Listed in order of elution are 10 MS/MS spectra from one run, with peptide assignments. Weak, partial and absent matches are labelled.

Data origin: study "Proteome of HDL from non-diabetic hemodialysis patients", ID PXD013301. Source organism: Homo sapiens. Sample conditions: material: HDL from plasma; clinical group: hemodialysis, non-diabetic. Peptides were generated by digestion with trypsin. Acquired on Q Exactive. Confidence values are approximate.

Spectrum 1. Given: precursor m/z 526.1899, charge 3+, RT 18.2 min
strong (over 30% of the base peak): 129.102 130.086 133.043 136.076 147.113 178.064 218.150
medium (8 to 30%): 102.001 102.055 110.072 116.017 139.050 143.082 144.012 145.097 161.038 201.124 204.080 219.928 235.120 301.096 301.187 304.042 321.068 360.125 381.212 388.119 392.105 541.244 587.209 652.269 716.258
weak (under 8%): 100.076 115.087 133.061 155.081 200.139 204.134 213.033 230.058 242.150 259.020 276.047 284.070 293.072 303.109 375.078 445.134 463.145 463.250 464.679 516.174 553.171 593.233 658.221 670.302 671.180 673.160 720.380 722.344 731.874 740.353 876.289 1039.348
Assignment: C[Carbamidomethyl]C[Carbamidomethyl]AAADPHEC[Carbamidomethyl]YAK + an aluminium ion in place of three protons (+23.958 Da) (site open), probability 90%
Peak assignments: 147.113 -> y1, 218.150 -> y2, 381.212 -> y3, 541.244 -> y4, 464.679 -> y7²⁺, 593.233 -> y10²⁺, 321.068 -> b2, 392.105 -> b3, 463.145 -> b4, 129.102 -> y1-H2O, 130.086 -> y1-NH3, 200.139 -> y2-H2O, 201.124 -> y2-NH3, 445.134 -> b4-H2O, 516.174 -> b5-H2O, 133.043 -> a1, 293.072 -> a2, 115.087 -> int(AA-CO), 143.082 -> int(AA), 235.120 -> int(PH), 388.119 -> int(PHE[Cation:Al]), 110.072 -> imm H, 136.076 -> imm Y

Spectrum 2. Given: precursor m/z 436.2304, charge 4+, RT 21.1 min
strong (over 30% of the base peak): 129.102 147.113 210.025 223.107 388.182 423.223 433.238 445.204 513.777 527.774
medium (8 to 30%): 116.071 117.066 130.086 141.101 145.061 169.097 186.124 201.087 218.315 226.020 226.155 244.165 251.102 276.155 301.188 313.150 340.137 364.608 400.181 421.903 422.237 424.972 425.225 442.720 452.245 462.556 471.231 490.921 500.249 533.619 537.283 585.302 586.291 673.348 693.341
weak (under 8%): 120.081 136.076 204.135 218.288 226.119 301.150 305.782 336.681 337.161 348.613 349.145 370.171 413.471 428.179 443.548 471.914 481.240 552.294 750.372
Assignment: [Carbamidomethyl]-SGKDPDRFRPDGLPK, probability 10% or SGK[Carbamidomethyl]DPDRFRPDGLPK, probability 5% or SGKDPDRFRPD[Carbamidomethyl]GLPK, probability 5% or SGKDPD[Carbamidomethyl]RFRPDGLPK, probability 5%
Localization is not certain.
Peak assignments (first sequence): 147.113 -> y1, 244.165 -> y2, 433.238 -> y11³⁺, 145.061 -> b1, 445.204 -> b4, 223.107 -> b4²⁺, 443.548 -> b11³⁺, 462.556 -> b12³⁺, 500.249 -> b13³⁺, 129.102 -> y1-H2O, 130.086 -> y1-NH3, 226.155 -> y2-H2O, 313.150 -> b3-NH3, 428.179 -> b4-NH3, 117.066 -> a1, 301.150 -> int(GKD), 120.081 -> imm F

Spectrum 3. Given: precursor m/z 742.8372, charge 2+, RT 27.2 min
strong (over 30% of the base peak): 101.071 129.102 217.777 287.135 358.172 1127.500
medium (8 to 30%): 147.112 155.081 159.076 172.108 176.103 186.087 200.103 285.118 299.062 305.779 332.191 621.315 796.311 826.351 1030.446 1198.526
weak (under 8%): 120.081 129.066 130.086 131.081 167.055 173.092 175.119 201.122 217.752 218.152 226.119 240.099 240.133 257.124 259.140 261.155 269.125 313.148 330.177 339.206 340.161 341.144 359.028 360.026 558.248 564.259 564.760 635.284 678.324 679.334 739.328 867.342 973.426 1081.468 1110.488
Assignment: TGQAPGFSYT[Formyl]DANK, probability 85%
Intensity explained: 75%; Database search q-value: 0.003; Residues whose order the peaks leave open: T1-G2, Y9-D11
Peak assignments: 147.112 -> y1, 261.155 -> y2, 332.191 -> y3, 739.328 -> y6, 826.351 -> y7, 973.426 -> y8, 1030.446 -> y9, 1127.500 -> y10, 564.259 -> y10²⁺, 1198.526 -> y11, 159.076 -> b2, 287.135 -> b3, 358.172 -> b4, 129.102 -> y1-H2O, 130.086 -> y1-NH3, 558.248 -> y5-H2O, 269.125 -> b3-H2O, 340.161 -> b4-H2O, 341.144 -> b4-NH3, 131.081 -> a2, 259.140 -> a3, 330.177 -> a4, 155.081 -> int(PG), 172.108 -> int(QA-CO), 186.087 -> int(GQ), 200.103 -> int(QA), 226.119 -> int(APG), 257.124 -> int(GQA), 101.071 -> imm Q, 120.081 -> imm F, 564.760 -> y10²⁺ 13C

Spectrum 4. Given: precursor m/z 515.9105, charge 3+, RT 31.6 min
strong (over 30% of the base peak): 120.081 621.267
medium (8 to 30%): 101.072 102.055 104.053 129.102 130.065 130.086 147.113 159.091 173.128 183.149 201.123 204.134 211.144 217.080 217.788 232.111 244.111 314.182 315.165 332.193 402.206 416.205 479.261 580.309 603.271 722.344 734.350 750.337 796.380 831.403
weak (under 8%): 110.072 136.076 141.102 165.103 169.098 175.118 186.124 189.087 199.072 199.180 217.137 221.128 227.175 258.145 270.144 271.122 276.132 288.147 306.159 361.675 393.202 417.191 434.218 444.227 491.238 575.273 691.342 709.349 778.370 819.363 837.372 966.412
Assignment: no confident match

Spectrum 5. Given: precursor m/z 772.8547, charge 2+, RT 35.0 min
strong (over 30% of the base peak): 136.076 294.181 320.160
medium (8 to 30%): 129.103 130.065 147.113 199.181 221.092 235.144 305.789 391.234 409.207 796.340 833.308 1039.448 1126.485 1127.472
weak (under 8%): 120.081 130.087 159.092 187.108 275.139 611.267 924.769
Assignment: VGYVSGWGQSDN[Deamidated]FK, probability 99%
Intensity explained: 75%; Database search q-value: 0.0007; Residues whose order the peaks leave open: V1-Y3, G6-W7, G8-Q9, S10-D11
Peak assignments: 147.113 -> y1, 294.181 -> y2, 409.207 -> y3, 611.267 -> y5, 796.340 -> y7, 1039.448 -> y9, 1126.485 -> y10, 320.160 -> b3, 130.087 -> y1-NH3, 129.103 -> a2, 187.108 -> int(VS), 221.092 -> int(GY), 120.081 -> imm F, 136.076 -> imm Y, 159.092 -> imm W

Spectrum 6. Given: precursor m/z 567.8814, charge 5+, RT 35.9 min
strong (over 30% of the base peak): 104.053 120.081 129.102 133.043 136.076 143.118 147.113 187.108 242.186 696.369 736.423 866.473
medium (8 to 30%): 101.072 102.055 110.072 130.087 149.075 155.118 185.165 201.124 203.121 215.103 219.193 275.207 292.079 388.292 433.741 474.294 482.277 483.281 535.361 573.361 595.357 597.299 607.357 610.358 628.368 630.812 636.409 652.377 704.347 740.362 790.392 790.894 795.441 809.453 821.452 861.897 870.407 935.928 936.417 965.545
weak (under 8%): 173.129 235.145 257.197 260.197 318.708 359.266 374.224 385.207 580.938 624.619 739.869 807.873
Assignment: [Carbamidomethyl]-LVRPEVDVMC[Carbamidomethyl]TAFHDNEETFLKK, probability 45% or LVRPE[Carbamidomethyl]VDVMC[Carbamidomethyl]TAFHDNEETFLKK, probability 15% or LVRPEVD[Carbamidomethyl]VMC[Carbamidomethyl]TAFHDNEETFLKK, probability 10%
Localization is not certain.
Peak assignments (first sequence): 147.113 -> y1, 275.207 -> y2, 388.292 -> y3, 535.361 -> y4, 636.409 -> y5, 318.708 -> y5²⁺, 630.812 -> y10²⁺, 704.347 -> y11²⁺, 739.869 -> y12²⁺, 790.392 -> y13²⁺, 870.407 -> y14²⁺, 935.928 -> y15²⁺, 652.377 -> b5, 866.473 -> b7, 433.741 -> b7²⁺, 965.545 -> b8, 129.102 -> y1-H2O, 130.087 -> y1-NH3, 257.197 -> y2-H2O, 374.224 -> y6-H2O²⁺, 861.897 -> y14-NH3²⁺, 143.118 -> a1, 242.186 -> a2, 187.108 -> int(VD-CO), 215.103 -> int(VD), 292.079 -> int(MC[Carbamidomethyl]), 102.055 -> imm E, 104.053 -> imm M, 110.072 -> imm H, 120.081 -> imm F, 133.043 -> imm C(cam), 790.894 -> y13²⁺ 13C

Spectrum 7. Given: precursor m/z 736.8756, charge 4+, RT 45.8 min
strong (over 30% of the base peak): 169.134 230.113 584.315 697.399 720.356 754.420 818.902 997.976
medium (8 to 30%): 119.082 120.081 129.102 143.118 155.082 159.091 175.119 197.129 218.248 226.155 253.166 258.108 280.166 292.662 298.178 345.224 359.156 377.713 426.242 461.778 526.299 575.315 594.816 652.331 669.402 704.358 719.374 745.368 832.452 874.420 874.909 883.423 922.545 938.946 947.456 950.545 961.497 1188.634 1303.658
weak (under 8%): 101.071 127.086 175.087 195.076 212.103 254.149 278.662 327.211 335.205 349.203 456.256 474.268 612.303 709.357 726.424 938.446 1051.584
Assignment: [Carbamidomethyl]-LREQLGPVTQEFWDNLEKETEGLR, probability 70%
Peak assignments: 175.119 -> y1, 345.224 -> y3, 474.268 -> y4, 575.315 -> y5, 704.358 -> y6, 832.452 -> y7, 961.497 -> y8, 594.816 -> y10²⁺, 1303.658 -> y11, 652.331 -> y11²⁺, 745.368 -> y12²⁺, 818.902 -> y13²⁺, 883.423 -> y14²⁺, 947.456 -> y15²⁺, 997.976 -> y16²⁺, 327.211 -> b2, 456.256 -> b3, 584.315 -> b4, 292.662 -> b4²⁺, 697.399 -> b5, 349.203 -> b5²⁺, 754.420 -> b6, 377.713 -> b6²⁺, 426.242 -> b7²⁺, 950.545 -> b8, 1051.584 -> b9, 526.299 -> b9²⁺, 874.420 -> y14-H2O²⁺, 874.909 -> y14-NH3²⁺, 938.446 -> y15-H2O²⁺, 938.946 -> y15-NH3²⁺, 719.374 -> b12-H2O²⁺, 143.118 -> a1, 669.402 -> a5, 726.424 -> a6, 922.545 -> a8, 127.086 -> int(GP-CO), 155.082 -> int(GP), 169.134 -> int(PV-CO), 197.129 -> int(PV), 212.103 -> int(TQ-H2O), 230.113 -> int(TQ), 254.149 -> int(GPV), 258.108 -> int(EQ), 280.166 -> int(PVT-H2O), 298.178 -> int(PVT), 359.156 -> int(TQE), 101.071 -> imm Q, 120.081 -> imm F, 159.091 -> imm W

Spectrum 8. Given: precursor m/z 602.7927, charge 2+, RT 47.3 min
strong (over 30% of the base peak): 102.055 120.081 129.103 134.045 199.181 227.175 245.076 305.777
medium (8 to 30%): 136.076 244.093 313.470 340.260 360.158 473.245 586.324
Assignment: ILLMDLNEED, probability 85%
Intensity explained: 62%; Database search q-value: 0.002; Residues whose order the peaks leave open: M4-D5, L6-E9
Peak assignments: 134.045 -> y1, 227.175 -> b2, 340.260 -> b3, 586.324 -> b5, 245.076 -> y2-H2O, 199.181 -> a2, 244.093 -> int(NE), 360.158 -> int(LMD), 473.245 -> int(LLMD), 102.055 -> imm E

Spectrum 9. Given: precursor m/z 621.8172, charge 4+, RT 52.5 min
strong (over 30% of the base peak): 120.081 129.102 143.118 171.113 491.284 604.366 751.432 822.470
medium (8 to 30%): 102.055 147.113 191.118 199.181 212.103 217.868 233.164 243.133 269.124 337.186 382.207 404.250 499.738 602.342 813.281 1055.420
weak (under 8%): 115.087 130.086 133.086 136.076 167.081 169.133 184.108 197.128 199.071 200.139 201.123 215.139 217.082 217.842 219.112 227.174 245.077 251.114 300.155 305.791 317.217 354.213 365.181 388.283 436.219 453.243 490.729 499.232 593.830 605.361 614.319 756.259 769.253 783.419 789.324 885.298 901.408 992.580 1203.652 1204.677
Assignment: GIETGSEDLEILPNGLAFISSGLK, carrying an aluminium ion in place of three protons (+23.958 Da) at an undetermined site, probability 90%
Peak assignments: 147.113 -> y1, 317.217 -> y3, 404.250 -> y4, 491.284 -> y5, 604.366 -> y6, 751.432 -> y7, 822.470 -> y8, 992.580 -> y10, 602.342 -> y12²⁺, 171.113 -> b2, 300.155 -> b3, 813.281 -> b8, 1055.420 -> b10, 129.102 -> y1-H2O, 130.086 -> y1-NH3, 593.830 -> y12-NH3²⁺, 143.118 -> a2, 184.108 -> int(PN-CO), 191.118 -> int(AF-CO), 199.181 -> int(IL-CO), 201.123 -> int(IS), 212.103 -> int(PN), 215.139 -> int(IE-CO), 219.112 -> int(AF), 227.174 -> int(IL), 243.133 -> int(IE), 269.124 -> int(PNG), 382.207 -> int(LPNG), 453.243 -> int(PNGLA), 102.055 -> imm E, 120.081 -> imm F

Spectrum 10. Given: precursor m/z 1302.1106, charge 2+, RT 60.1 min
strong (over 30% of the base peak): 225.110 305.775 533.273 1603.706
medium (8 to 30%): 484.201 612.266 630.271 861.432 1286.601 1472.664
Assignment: EVSADQVATVMWDYFSQLSNNAK, probability 90%
Intensity explained: 55%; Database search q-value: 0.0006; Residues whose order the peaks leave open: E1-Q6, V7-V10, D13-F15, S16-L18, S19-K23
Peak assignments: 533.273 -> y5, 861.432 -> y8, 1286.601 -> y11, 1472.664 -> y12, 1603.706 -> y13, 630.271 -> b6, 484.201 -> b5-H2O, 612.266 -> b6-H2O